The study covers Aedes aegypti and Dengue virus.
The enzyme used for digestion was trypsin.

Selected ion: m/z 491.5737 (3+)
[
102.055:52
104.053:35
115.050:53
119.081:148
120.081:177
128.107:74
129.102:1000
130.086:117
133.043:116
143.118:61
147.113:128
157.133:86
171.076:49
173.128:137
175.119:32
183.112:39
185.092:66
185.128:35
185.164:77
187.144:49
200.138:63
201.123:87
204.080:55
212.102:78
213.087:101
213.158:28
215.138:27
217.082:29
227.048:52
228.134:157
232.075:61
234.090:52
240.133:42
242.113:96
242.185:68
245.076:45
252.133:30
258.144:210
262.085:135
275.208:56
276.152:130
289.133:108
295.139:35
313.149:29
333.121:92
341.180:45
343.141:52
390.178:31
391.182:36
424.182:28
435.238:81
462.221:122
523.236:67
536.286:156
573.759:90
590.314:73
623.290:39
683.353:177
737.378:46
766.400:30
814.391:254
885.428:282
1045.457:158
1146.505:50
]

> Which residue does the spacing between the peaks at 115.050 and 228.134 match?
A residue mass of 113.084, that of leucine or isoleucine (L/I), matches the observed gap of 113.084.

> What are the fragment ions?
y1	147.113
y2	275.208
y3	435.238
y4	536.286
y5	683.353
y6	814.391
y7	885.428
y8	1045.457
y8++	523.236
y9	1146.505
y9++	573.759
y10++	623.290
b2	115.050
b3	228.134
y1-H2O	129.102
y1-NH3	130.086
a3	200.138
TC[Carbamidomethyl]A internal	333.121
TC[Carbamidomethyl]K internal	390.178
imm M	104.053
imm F	120.081
imm C(cam)	133.043

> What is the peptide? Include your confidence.
GGIVTC[Carbamidomethyl]AMFTC[Carbamidomethyl]KK
Estimated probability: 0.99
Next best: -